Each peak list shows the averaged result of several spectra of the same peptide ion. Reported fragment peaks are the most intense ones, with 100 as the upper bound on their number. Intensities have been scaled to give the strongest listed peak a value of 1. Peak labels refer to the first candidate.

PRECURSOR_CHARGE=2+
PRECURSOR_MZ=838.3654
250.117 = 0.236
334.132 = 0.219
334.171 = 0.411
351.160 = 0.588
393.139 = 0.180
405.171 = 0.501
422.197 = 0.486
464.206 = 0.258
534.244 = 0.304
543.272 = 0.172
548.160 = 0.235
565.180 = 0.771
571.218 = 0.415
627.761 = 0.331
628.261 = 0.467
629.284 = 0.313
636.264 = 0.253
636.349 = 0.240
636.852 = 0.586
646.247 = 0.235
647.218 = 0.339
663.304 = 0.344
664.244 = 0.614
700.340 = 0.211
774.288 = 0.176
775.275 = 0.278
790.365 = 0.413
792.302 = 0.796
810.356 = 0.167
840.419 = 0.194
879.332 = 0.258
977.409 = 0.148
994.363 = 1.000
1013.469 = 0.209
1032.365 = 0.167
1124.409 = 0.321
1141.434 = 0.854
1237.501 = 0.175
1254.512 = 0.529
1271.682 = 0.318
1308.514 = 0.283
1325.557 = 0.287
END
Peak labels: a2 at 250.12, y3-NH3 at 334.13, y3 at 351.16, b3 at 393.14, y4-NH3 at 405.17, y4 at 422.20, b5-NH3 at 548.16, b5 at 565.18, b6-H2O at 646.25, b6-NH3 at 647.22, b6 at 664.24, b7-H2O at 774.29, b7-NH3 at 775.28, b7 at 792.30, b8 at 879.33, b9 at 994.36, b10-NH3 at 1124.41, b10 at 1141.43, b11-NH3 at 1237.50, b11 at 1254.51, b12-NH3 at 1308.51, b12 at 1325.56
Candidates:
  NYDGDVQSDFLAQGF, probability 99%
Modifications: none
Backbone bonds with an ion: 9 of 14
Residues the ladder does not order: N1-D3, G4-D5, Q13-F15

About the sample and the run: Origin (species): Zea mays. Fragment ions were generated by CID.